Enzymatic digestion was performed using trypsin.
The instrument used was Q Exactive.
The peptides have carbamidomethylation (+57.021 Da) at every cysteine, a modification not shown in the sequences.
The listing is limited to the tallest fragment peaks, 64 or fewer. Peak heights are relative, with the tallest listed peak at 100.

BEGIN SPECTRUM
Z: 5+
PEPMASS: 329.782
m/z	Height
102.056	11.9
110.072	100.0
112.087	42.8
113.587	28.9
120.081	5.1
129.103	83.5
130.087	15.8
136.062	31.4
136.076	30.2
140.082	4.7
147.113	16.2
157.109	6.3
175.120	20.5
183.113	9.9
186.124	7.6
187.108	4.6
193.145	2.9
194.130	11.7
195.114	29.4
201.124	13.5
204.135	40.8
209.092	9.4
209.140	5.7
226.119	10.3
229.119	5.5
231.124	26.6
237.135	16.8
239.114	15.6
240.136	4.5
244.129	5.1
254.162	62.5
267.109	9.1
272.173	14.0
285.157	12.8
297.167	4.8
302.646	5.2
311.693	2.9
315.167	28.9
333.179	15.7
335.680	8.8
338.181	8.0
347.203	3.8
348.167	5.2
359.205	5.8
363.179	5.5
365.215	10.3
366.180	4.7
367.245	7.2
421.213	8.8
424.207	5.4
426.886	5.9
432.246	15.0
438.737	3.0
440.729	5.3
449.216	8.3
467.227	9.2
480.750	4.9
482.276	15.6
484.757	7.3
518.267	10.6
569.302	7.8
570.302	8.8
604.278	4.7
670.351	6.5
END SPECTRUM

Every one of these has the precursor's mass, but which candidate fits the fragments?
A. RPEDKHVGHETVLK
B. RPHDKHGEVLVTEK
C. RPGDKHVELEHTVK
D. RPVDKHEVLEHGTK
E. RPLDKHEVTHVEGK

Choice E, RPLDKHEVTHVEGK. The counts of b and y ions that match are 2 for A, 2 for B, 3 for C, 2 for D and 14 for E.

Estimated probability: 0.99
Peaks accounted for: 110.072 is imm. H | 129.103 is y1-H2O+ | 254.162 is b2+ | 112.087 is imm. R-NH3 | 204.135 is y2+ | 315.167 is y3-H2O+ | 175.120 is b3-H2O++ | 237.135 is b2-NH3+ | 147.113 is y1+ | 130.087 is y1-NH3+ | 333.179 is y3+ | 239.114 is internal TH | 482.276 is b4+ | 432.246 is y4+ | 201.124 is internal VT | 285.157 is y5++ | 102.056 is imm. E | 518.267 is y9++ | 365.215 is b6-H2O++ | 183.113 is internal VT-H2O | 467.227 is internal HEVT | 267.109 is internal HE | 335.680 is y6++ | 338.181 is internal VTH | 569.302 is y5+ | 186.124 is y2-H2O+ | 367.245 is b3+ | 670.351 is y6+ | 426.886 is y11+++ | 229.119 is internal LD | 440.729 is y8-H2O++ | 348.167 is internal HEV-H2O | 244.129 is internal DK | 366.180 is internal HEV | 187.108 is y2-NH3+ | 438.737 is b7++